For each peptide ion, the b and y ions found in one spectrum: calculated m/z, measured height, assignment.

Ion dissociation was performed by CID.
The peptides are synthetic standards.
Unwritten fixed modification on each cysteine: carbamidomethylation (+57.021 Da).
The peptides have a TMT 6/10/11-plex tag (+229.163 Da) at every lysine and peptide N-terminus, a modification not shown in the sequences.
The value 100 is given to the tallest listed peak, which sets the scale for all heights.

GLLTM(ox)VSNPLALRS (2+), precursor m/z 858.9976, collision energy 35
(400.276;66.7) b2
(513.360;66.7) b3
(614.407;33.3) b4
(656.409;66.7) y6
(770.452;33.3) y7
(806.476;100.0) b13^2
(956.552;33.3) y9
(1061.586;33.3) b8

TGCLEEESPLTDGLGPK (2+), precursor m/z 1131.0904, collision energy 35
(331.218;1.0) b1
(376.276;7.0) y1
(388.239;1.0) b2
(473.328;19.0) y2
(530.350;28.0) y3
(548.270;7.0) b3
(643.434;4.0) y4
(661.354;7.0) b4
(700.456;100.0) y5
(790.397;22.0) b5
(815.482;9.0) y6
(916.530;13.0) y7
(919.439;24.0) b6
(1029.614;3.0) y8
(1048.482;42.0) b7
(1135.514;13.0) b8
(1213.699;23.0) y10
(1232.567;2.0) b9
(1342.742;10.0) y11
(1345.651;13.0) b10
(1446.698;5.0) b11
(1471.784;9.0) y12
(1561.725;76.0) b12
(1600.827;4.0) y13
(1618.747;5.0) b13
(1713.911;3.0) y14
(1731.831;13.0) b14
(1788.852;8.0) b15
(1930.963;2.0) y16

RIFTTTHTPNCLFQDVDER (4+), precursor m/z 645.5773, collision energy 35
(304.162;37.0) y2
(374.239;1.0) b4^2
(381.175;2.0) y6^2
(396.563;3.0) b8^3
(419.188;5.0) y3
(428.914;1.0) b9^3
(454.709;6.0) y7^2
(466.928;15.0) b10^3
(475.287;5.0) b6^2
(499.355;3.0) b2
(511.251;23.0) y8^2
(518.257;23.0) y4
(520.271;73.0) b11^3
(543.817;31.0) b7^2
(557.966;57.0) b12^3
(594.340;37.0) b8^2
(606.989;20.0) b13^3
(633.284;23.0) y5
(649.675;2.0) b14^3
(688.017;31.0) b15^3
(696.814;27.0) y11^2
(699.888;13.0) b10^2
(721.040;5.0) b16^3
(747.471;14.0) b4
(759.383;100.0) b17^3
(761.342;33.0) y6
(779.904;10.0) b11^2
(802.397;6.0) b18^3
(836.446;26.0) b12^2
(908.411;43.0) y7
(909.980;30.0) b13^2
(949.567;2.0) b6
(974.009;3.0) b14^2
(1021.495;8.0) y8
(1031.522;3.0) b15^2
(1181.526;2.0) y9
(1187.673;1.0) b8

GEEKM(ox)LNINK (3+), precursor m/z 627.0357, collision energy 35
(376.276;8.3) y1
(416.234;8.3) b2
(451.771;8.3) b4^2
(490.319;25.0) y2
(525.289;8.3) b5^2
(545.277;16.7) b3
(581.831;8.3) b6^2
(603.403;16.7) y3
(638.852;16.7) b7^2
(667.915;16.7) y7^2
(695.394;16.7) b8^2
(717.446;25.0) y4
(732.436;16.7) y8^2
(830.530;100.0) y5

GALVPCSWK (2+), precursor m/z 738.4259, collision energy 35
(287.192;3.0) b1
(358.229;12.0) b2
(376.276;5.0) y1
(471.313;43.0) b3
(562.355;4.0) y2
(570.381;59.0) b4
(649.387;5.0) y3
(809.418;3.0) y4
(906.471;100.0) y5
(914.497;2.0) b7
(1005.539;9.0) y6
(1100.576;2.0) b8
(1118.623;5.0) y7
(1189.660;2.0) y8

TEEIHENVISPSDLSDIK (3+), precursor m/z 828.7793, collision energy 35
(376.276;7.0) y1
(420.227;7.0) b5^2
(460.260;1.0) b2
(484.748;14.0) b6^2
(489.360;12.0) y2
(541.769;42.0) b7^2
(552.311;5.0) y8^2
(589.303;10.0) b3
(591.304;100.0) b8^2
(595.827;3.0) y9^2
(604.387;6.0) y3
(647.846;19.0) b9^2
(691.419;45.0) y4
(702.387;11.0) b4
(739.888;2.0) b11^2
(783.404;2.0) b12^2
(804.503;9.0) y5
(839.446;6.0) b5
(840.918;10.0) b13^2
(891.975;2.0) y14^2
(897.460;13.0) b14^2
(919.530;4.0) y6
(940.976;5.0) b15^2
(948.517;6.0) y15^2
(968.489;4.0) b6
(998.489;15.0) b16^2
(1006.562;5.0) y7
(1055.031;9.0) b17^2
(1082.532;1.0) b7
(1103.615;48.0) y8
(1181.600;3.0) b8
(1190.647;39.0) y9
(1294.684;6.0) b9
(1303.731;15.0) y10
(1381.716;3.0) b10
(1402.799;1.0) y11

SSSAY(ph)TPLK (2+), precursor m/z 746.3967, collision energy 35
(317.202;24.0) b1
(344.234;1.0) y4^2
(376.276;100.0) y1
(404.234;25.0) b2
(489.360;7.0) y2
(491.266;24.0) b3
(501.267;2.0) y6^2
(544.783;2.0) y7^2
(562.303;20.0) b4
(586.413;93.0) y3
(588.299;2.0) y8^2
(687.460;39.0) y4
(805.333;24.0) b5
(906.381;26.0) b6
(930.490;21.0) y5
(1001.527;26.0) y6
(1003.434;3.0) b7
(1088.559;38.0) y7
(1116.518;59.0) b8
(1175.591;21.0) y8

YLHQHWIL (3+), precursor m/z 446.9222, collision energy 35
(132.102;3.9) y1
(245.186;5.9) y2
(322.192;3.9) b3^2
(386.221;3.9) b4^2
(431.265;3.9) y3
(454.751;49.0) b5^2
(506.318;3.9) b2
(547.790;100.0) b6^2
(604.332;92.1) b7^2
(643.377;2.0) b3
(771.435;5.9) b4